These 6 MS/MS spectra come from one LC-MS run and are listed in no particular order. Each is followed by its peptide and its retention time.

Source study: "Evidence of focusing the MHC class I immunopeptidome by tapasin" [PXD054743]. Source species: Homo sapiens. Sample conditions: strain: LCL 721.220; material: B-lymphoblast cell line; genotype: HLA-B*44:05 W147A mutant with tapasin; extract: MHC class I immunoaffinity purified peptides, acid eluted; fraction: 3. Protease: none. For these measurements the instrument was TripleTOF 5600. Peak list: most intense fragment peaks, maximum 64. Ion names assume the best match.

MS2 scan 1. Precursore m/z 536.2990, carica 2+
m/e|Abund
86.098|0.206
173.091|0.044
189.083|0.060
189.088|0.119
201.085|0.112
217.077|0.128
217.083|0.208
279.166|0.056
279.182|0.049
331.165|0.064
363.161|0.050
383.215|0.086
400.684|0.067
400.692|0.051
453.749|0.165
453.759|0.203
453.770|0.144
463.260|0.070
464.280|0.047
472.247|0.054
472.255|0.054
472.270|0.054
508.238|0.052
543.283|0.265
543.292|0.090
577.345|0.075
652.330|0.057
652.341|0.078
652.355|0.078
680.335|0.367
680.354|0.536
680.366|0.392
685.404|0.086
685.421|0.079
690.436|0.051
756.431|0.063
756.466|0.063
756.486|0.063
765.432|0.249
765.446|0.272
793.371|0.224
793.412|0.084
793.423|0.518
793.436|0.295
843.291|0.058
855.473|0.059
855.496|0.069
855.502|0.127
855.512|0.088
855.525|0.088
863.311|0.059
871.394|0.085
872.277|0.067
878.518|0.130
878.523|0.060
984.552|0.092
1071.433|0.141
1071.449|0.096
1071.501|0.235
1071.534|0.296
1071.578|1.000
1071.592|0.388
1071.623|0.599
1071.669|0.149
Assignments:
* 86.098 = imm. L/I
* 189.088 = a2
* 217.083 = b2
* 279.166 = y2
* 453.759 = b8²⁺
* 464.280 = VARH internal
* 543.292 = b5
* 652.355 = a6
* 680.354 = b6
* 685.421 = y5
* 756.466 = y6
* 765.446 = a7
* 793.436 = b7
* 855.525 = y7
* 984.552 = y8
* 1071.592 = parent
Likeliest peptide: SEVARHLLF
Match probability: 99%
RT (min): 44.3

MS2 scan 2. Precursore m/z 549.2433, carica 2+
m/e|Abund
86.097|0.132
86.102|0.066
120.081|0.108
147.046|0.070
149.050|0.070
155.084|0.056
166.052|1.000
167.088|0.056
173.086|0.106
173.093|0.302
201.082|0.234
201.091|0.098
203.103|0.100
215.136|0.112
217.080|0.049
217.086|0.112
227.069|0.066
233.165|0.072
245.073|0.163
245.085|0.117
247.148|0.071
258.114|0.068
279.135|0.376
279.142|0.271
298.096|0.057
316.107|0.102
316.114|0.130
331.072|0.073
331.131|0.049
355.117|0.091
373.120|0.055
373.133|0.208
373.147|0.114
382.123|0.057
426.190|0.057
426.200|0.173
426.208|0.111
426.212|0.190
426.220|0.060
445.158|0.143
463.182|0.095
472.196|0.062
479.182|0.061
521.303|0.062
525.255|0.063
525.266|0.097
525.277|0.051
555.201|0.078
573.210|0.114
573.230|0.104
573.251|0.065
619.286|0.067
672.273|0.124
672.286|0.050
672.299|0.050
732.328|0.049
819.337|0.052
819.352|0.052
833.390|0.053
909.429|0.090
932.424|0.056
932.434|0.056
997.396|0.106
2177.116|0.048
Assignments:
* 86.097 = imm. L/I
* 120.081 = imm. F
* 166.052 = y1
* 173.093 = a2
* 201.091 = b2
* 215.136 = y2-CH4SO
* 279.135 = y2
* 298.096 = b3-H2O
* 316.114 = b3
* 373.133 = DEQ internal
* 426.208 = y3
* 445.158 = b4
* 525.277 = y4
* 555.201 = b5-H2O
* 573.210 = b5
* 672.286 = b6
* 819.352 = b7
* 932.434 = b8
Likeliest peptide: AEDEQVFLM[Oxidation]
Match probability: 99%
RT (min): 46.1

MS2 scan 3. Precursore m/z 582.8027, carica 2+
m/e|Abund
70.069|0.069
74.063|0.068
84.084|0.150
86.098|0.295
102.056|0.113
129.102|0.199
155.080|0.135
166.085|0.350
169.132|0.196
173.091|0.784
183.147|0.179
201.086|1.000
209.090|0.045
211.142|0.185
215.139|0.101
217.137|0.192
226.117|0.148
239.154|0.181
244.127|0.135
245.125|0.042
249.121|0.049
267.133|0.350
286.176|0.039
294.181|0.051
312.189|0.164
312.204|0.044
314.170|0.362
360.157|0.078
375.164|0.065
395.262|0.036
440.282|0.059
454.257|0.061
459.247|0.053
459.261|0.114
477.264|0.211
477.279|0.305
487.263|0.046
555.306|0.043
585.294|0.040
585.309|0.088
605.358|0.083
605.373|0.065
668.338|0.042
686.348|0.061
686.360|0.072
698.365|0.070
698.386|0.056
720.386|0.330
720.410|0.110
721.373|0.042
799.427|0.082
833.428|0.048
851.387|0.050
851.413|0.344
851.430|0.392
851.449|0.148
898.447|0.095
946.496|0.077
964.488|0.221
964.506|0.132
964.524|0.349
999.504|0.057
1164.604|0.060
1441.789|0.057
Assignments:
* 86.098 = imm. L/I
* 102.056 = imm. E
* 166.085 = y1
* 173.091 = a2
* 183.147 = PL-CO internal
* 201.086 = b2
* 211.142 = PL internal
* 215.139 = LT internal
* 244.127 = DK internal
* 249.121 = y2-H2O
* 267.133 = y2
* 286.176 = a3
* 294.181 = y5-H2O²⁺
* 312.189 = PLT internal
* 314.170 = b3
* 360.157 = LMD internal
* 375.164 = MDK internal
* 440.282 = KPLT internal
* 454.257 = DKPL internal
* 459.261 = y4-H2O
* 477.264 = y4
* 605.373 = y5
* 720.386 = y6
* 833.428 = y7-H2O
* 851.430 = y7
* 898.447 = b8
* 946.496 = y8-H2O
* 964.524 = y8
* 999.504 = b9
* 1164.604 = parent
Likeliest peptide: AELMDKPLTF
Match probability: 99%
RT (min): 53.6

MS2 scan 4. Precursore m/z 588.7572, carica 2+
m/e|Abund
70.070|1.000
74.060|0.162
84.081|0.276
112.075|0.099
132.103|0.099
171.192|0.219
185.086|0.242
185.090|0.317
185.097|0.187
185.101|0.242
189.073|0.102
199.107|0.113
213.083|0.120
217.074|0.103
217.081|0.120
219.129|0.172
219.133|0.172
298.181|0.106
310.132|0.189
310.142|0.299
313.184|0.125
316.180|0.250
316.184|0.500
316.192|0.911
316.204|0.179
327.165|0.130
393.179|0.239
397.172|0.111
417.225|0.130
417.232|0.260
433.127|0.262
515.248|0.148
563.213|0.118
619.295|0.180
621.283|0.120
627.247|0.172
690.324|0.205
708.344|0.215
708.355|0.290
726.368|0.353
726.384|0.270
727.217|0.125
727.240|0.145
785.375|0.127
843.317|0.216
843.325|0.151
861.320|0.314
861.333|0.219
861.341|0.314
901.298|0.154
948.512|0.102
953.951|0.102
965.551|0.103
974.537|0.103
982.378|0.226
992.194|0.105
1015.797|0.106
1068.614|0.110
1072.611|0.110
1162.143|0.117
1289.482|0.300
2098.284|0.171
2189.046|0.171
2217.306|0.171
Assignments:
* 74.060 = imm. T
* 132.103 = y1
* 217.081 = b2
* 219.133 = y2
* 298.181 = y3-H2O
* 310.142 = PPD internal
* 316.184 = y3
* 397.172 = SPPD internal
* 417.232 = y4
* 433.127 = b4-H2O
* 627.247 = b6-H2O
* 708.355 = y7-H2O
* 726.368 = y7
* 843.317 = b8-H2O
* 861.333 = b8
Likeliest peptide: SEM[Oxidation]SPPDTPSL
Match probability: 99%
RT (min): 40.4

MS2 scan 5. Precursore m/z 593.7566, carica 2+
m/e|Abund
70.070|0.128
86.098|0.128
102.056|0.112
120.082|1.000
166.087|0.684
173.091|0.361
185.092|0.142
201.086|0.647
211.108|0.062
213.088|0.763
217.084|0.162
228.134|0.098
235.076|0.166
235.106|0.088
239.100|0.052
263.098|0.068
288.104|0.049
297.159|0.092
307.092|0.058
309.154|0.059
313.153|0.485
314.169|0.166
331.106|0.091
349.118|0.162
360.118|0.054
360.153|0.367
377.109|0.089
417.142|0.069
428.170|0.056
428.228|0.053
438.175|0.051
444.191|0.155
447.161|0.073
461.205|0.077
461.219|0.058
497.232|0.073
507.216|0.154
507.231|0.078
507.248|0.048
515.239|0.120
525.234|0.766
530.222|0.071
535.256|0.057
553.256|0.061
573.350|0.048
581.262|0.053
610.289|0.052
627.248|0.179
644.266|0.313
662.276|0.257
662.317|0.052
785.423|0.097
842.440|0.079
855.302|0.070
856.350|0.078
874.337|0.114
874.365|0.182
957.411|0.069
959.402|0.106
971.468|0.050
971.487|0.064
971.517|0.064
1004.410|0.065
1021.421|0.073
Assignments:
* 86.098 = imm. L/I
* 102.056 = imm. E
* 120.082 = imm. F
* 166.087 = y1
* 173.091 = a2
* 185.092 = PD-CO internal
* 201.086 = b2
* 213.088 = PD internal
* 228.134 = LN internal
* 235.076 = SM[Oxidation] internal
* 235.106 = DF-CO internal
* 263.098 = DF internal
* 313.153 = y2
* 314.169 = b3
* 331.106 = NSM[Oxidation]-H2O internal
* 349.118 = NSM[Oxidation] internal
* 360.118 = M[Oxidation]PD internal
* 360.153 = PDF internal
* 428.170 = y3
* 497.232 = b5-H2O
* 507.231 = y4-H2O
* 515.239 = b5
* 525.234 = y4
* 644.266 = b6-H2O
* 662.276 = b6
* 856.350 = b8-H2O
* 874.365 = b8
* 1004.410 = b9-NH3
* 1021.421 = b9
Likeliest peptide: AELNSM[Oxidation]PDFF
Match probability: 99%
RT (min): 57.9

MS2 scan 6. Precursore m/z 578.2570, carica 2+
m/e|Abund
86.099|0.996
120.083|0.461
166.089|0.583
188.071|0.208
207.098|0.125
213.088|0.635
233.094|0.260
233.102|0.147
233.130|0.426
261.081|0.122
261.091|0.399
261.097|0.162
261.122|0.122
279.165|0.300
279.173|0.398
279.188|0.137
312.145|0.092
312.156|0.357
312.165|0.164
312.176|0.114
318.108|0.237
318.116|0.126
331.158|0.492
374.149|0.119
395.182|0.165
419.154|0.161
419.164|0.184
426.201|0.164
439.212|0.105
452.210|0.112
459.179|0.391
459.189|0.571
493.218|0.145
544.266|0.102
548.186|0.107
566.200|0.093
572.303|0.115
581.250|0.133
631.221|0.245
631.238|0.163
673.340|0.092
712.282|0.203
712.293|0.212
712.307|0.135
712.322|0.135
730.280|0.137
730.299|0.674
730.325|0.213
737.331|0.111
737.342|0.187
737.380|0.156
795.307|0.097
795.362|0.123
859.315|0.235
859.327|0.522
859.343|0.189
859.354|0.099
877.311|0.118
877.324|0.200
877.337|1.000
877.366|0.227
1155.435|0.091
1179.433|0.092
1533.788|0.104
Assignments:
* 86.099 = imm. L/I
* 120.083 = imm. F
* 166.089 = y1
* 213.088 = PD internal
* 233.094 = a2
* 233.130 = M[Oxidation]L-CO internal
* 261.091 = b2
* 261.122 = M[Oxidation]L internal
* 279.173 = y2
* 312.156 = PDV internal
* 318.108 = b3
* 419.164 = b4
* 426.201 = y3
* 459.189 = PDVM[Oxidation] internal
* 631.238 = b6
* 712.293 = b7-H2O
* 730.299 = b7
* 737.342 = y6
* 859.327 = b8-H2O
* 877.337 = b8
Likeliest peptide: MEGTPDVM[Oxidation]LF
Match probability: 99%
RT (min): 61.0